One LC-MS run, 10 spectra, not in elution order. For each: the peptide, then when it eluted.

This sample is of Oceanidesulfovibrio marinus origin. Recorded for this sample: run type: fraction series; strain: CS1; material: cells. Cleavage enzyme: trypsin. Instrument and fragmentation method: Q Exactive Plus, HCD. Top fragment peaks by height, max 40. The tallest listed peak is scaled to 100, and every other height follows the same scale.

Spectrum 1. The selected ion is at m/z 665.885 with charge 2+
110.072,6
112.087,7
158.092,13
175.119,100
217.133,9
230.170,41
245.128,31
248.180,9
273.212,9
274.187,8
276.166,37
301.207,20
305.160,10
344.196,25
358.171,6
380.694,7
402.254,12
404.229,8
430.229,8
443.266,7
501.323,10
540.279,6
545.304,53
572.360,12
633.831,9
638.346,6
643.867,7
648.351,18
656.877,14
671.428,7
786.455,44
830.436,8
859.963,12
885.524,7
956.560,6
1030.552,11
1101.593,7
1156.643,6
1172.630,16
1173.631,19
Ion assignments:
y1 +R	175.119
y5	545.304
y8 +AVD	830.436
y10 +TV	1030.552
b1 +[TMT6plex]-A	301.207
b2 +T	402.254
b3 +V	501.323
b4 +A	572.360
b5 +V	671.428
b6 +D	786.455
b7 +V	885.524
b8 +A	956.560
b10 +AE	1156.643
y1-NH3	158.092
y3-NH3	358.171
a1	273.212
parent-H2O^2+	656.877
R-NH3 immonium	112.087
tag ion	230.170
Peptide: [TMT6plex]-ATVAVDVAAER (fairly confident)
Elution time: 25.3 minutes

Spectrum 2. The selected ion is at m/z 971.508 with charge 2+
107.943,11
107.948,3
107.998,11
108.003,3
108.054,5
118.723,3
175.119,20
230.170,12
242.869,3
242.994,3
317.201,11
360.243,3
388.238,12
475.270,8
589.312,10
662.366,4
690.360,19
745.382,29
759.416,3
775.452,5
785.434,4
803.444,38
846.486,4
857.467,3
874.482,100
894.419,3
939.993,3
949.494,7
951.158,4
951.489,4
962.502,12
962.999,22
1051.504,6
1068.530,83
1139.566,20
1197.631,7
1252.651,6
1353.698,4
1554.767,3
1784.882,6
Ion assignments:
y1 +R	175.119
y7	745.382
y10 +PPE	1068.530
y11 +A	1139.566
y12 +L	1252.651
y13 +T	1353.698
y15 +SN	1554.767
b1 +[TMT6plex]-S	317.201
b2 +A	388.238
b3 +S	475.270
b4 +N	589.312
b5 +T	690.360
b6 +L	803.444
b7 +A	874.482
b10 +PPE	1197.631
y10-NH3	1051.504
b6-H2O	785.434
a2	360.243
a5	662.366
a6	775.452
a7	846.486
parent-H2O^2+	962.502
parent-NH3^2+	962.999
tag ion	230.170
Peptide: [TMT6plex]-SASNTLAPPEPTTAAER (confident)
Elution time: 23.2 minutes

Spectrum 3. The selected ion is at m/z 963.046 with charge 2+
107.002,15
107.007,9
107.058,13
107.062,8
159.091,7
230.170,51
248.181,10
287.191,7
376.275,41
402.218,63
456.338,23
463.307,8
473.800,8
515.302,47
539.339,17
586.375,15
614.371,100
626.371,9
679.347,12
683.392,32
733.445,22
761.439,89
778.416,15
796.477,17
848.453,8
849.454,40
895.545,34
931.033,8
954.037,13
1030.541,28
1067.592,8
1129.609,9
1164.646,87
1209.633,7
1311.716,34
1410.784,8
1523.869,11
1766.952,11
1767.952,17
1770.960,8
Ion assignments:
y1 +K[TMT6plex]	376.275
y2 +Y	539.339
y3 +S	626.371
y4 +G	683.392
y5 +L	796.477
y6 +V	895.545
y8 +GD	1067.592
y9 +P	1164.646
y10 +F	1311.716
y11 +V	1410.784
y12 +L	1523.869
b1 +[TMT6plex]-G	287.191
b2 +D	402.218
b3 +L	515.302
b4 +V	614.371
b5 +F	761.439
b8 +PGD	1030.541
b9 +V	1129.609
a4	586.375
a5	733.445
parent-H2O^2+	954.037
tag ion	230.170
Peptide: [TMT6plex]-GDLVFPGDVLGSYK[TMT6plex] (confident)
Elution time: 52.7 minutes

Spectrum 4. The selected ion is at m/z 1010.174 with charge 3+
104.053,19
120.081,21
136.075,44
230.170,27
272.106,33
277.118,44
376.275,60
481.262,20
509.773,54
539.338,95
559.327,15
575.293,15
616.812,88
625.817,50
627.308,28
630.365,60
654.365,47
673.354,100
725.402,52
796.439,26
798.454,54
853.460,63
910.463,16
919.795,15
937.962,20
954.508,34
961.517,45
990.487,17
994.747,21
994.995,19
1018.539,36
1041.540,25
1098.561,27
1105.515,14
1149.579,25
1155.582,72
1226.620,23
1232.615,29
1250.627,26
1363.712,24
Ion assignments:
y1 +K[TMT6plex]	376.275
y2 +Y	539.338
y3 +D	654.365
y4 +A	725.402
y5 +A	796.439
y6 +G	853.460
y7 +T	954.508
y8 +S	1041.540
y9 +G	1098.561
y10 +G	1155.582
y11 +A	1226.620
b3 +[TMT6plex]-LSE	559.327
b4 +A	630.365
b6 +PA	798.454
b7 +Y	961.517
b8 +G	1018.539
b9 +M	1149.579
b10 +T	1250.627
b11 +I	1363.712
b10-H2O	1232.615
internal-FE	277.118
M immonium	104.053
F immonium	120.081
Y immonium	136.075
tag ion	230.170
Peptide: [TMT6plex]-LSEAPAYGMTIFEYAGGSTGAADYK[TMT6plex] (confident)
Elution time: 54.6 minutes

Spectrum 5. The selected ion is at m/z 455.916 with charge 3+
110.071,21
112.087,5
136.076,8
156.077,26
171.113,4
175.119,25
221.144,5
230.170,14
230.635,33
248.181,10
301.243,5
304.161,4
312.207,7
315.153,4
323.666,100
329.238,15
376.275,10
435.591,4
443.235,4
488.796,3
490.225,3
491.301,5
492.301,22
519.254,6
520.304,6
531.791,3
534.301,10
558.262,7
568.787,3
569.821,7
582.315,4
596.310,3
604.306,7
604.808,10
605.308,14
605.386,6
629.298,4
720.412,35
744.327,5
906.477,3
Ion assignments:
y1 +R	175.119
y2 +E	304.161
y3^2+ +R	230.635
y5^2+ +AD	323.666
y8^2+ +YLD	519.254
b1 +[TMT6plex]-V	329.238
b2 +Y	492.301
b3 +L	605.386
b4 +D	720.412
b6 +AD	906.477
b7^2+ +R	531.791
b8^2+ +E	596.310
y3-NH3	443.235
y4-NH3	558.262
y5-NH3	629.298
y5-NH3^2+	315.153
y6-NH3	744.327
a1	301.243
R-NH3 immonium	112.087
Y immonium	136.076
tag ion	230.170
Peptide: [TMT6plex]-VYLDADRER (confident)
Elution time: 19.2 minutes

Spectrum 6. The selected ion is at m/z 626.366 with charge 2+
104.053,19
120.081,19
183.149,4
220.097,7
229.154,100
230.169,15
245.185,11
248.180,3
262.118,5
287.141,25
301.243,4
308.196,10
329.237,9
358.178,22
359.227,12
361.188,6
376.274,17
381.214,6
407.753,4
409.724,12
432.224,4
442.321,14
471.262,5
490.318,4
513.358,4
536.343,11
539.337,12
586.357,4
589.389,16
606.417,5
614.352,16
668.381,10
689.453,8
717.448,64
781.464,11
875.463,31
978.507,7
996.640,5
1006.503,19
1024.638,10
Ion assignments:
y1 +K[TMT6plex]	376.274
y2 +Y	539.337
y3 +E	668.381
y4 +L	781.464
b2 +[Acetyl]-ML	287.141
b3 +A	358.178
b4 +I	471.262
M immonium	104.053
tag ion	230.169
Peptide: [Acetyl]-MLAILEYK[TMT6plex] (confident)
Elution time: 57.6 minutes

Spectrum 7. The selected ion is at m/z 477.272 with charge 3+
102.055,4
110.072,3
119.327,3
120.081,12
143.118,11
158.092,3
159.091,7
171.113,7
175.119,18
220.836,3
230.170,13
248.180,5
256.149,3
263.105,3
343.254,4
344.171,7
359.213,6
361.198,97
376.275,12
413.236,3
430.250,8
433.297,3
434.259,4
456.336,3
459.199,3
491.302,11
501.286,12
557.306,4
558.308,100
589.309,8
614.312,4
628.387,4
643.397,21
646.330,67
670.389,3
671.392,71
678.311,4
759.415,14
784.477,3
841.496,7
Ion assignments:
y1 +R	175.119
y2 +W	361.198
y4 +LD	589.309
y5 +G	646.330
y6 +L	759.415
b1 +[TMT6plex]-E	359.213
b2 +A	430.250
b3 +A	501.286
b4 +G	558.308
b5 +L	671.392
b6 +L	784.477
b7 +G	841.496
y1-NH3	158.092
y2-NH3	344.171
y3-NH3	459.199
a5	643.397
internal-GL-CO	143.118
internal-GL	171.113
E immonium	102.055
W immonium	159.091
tag ion	230.170
Peptide: [TMT6plex]-EAAGLLGLDWR (confident)
Elution time: 49.2 minutes

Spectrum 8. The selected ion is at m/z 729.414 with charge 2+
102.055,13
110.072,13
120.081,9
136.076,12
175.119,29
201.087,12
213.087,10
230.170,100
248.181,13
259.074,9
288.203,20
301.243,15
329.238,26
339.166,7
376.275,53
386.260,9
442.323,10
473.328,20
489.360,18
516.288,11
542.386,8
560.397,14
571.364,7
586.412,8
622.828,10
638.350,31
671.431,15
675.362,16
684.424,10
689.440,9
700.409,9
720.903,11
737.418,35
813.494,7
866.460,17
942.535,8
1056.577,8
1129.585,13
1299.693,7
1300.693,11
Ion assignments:
y1 +R	175.119
y4 +NIN	516.288
y9	1129.585
b1 +[TMT6plex]-V	329.238
b2 +L	442.323
b3 +E	571.364
b4 +E	700.409
b5 +L	813.494
b6 +E	942.535
b7 +N	1056.577
a1	301.243
parent-NH3^2+	720.903
E immonium	102.055
tag ion	230.170
Peptide: [TMT6plex]-VLEELENINR (confident)
Elution time: 44.2 minutes

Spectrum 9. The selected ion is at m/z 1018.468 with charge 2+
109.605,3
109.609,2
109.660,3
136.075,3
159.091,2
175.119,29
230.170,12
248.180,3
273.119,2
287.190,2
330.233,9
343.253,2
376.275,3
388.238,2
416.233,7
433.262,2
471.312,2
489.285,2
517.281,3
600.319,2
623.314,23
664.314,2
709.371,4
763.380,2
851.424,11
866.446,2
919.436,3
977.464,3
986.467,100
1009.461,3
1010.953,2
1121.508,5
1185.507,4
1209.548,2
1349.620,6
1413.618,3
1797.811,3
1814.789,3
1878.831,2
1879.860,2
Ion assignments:
y1 +R	175.119
y5	623.314
y7 +ID	851.424
y10 +GWD	1209.548
b1 +[TMT6plex]-G	287.190
b2 +E	416.233
b3 +T	517.281
b4 +M[Oxidation]	664.314
b8	1185.507
b10 +ID	1413.618
y2-NH3	273.119
b4-CH4SO	600.319
b5-CH4SO	763.380
b8-CH4SO	1121.508
b10-CH4SO	1349.620
b14-CH4SO	1797.811
a2	388.238
a3	489.285
parent-CH4SO^2+	986.467
parent-H2O^2+	1009.461
Y immonium	136.075
W immonium	159.091
tag ion	230.170
Peptide: [TMT6plex]-GETM[Oxidation]YGWDIDAYVDR (confident)
Elution time: 43.0 minutes

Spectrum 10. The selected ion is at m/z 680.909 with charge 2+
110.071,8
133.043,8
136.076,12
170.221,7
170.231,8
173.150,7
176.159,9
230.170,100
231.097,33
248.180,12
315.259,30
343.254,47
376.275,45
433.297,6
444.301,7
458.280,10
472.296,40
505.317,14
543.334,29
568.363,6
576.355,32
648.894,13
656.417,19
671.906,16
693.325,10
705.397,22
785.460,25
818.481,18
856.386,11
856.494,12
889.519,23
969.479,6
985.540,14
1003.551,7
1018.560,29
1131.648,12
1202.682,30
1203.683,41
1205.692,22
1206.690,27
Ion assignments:
y1 +K[TMT6plex]	376.275
y2 +E	505.317
y3 +A	576.355
y4 +E	705.397
y5 +L	818.481
y6 +A	889.519
y7 +E	1018.560
b1 +[TMT6plex]-I	343.254
b2 +E	472.296
b3 +A	543.334
b4 +L	656.417
b5 +E	785.460
b6 +A	856.494
b7 +E	985.540
a1	315.259
a2	444.301
parent-H2O^2+	671.906
tag ion	230.170
Peptide: [TMT6plex]-IEALEAEK[TMT6plex] (confident)
Elution time: 33.7 minutes